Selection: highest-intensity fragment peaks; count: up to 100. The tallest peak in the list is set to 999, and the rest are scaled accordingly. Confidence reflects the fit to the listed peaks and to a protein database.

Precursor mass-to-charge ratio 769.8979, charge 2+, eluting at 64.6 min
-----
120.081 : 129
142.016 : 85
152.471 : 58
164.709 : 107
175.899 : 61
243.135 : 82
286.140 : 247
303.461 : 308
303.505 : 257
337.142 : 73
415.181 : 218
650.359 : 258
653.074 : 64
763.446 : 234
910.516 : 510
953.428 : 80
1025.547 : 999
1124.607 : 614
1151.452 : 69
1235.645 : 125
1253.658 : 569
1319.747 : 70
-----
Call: DGIEVDFINTFLR, probability 99%
Mods: none; Theoretical neutral mass: 1537.7777 Da; Mass error: +2.3 ppm; Intensity explained: 76%; Backbone bonds with an ion: 6 of 12; From protein: LD13611p (anon-EST:Posey113, Q9W4R9); Protein's organism: Drosophila melanogaster; Order taken from the database: D1-I3, N9-R13
What each peak is: immonium F 120.081; internal-IE 243.135; b3 286.140; b4 415.181; y5 650.359; y6 763.446; y7 910.516; y8 1025.547; y9 1124.607; y10-H2O 1235.645; y10 1253.658

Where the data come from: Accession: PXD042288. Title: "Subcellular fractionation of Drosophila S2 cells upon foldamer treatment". Sample organism: Drosophila melanogaster. The sample: material: cultured cells; medium: Schneider's Drosophila medium; time: 48 h. The proteins underwent trypsin digestion. Mass spectrometer Q Exactive HF, fragmentation HCD.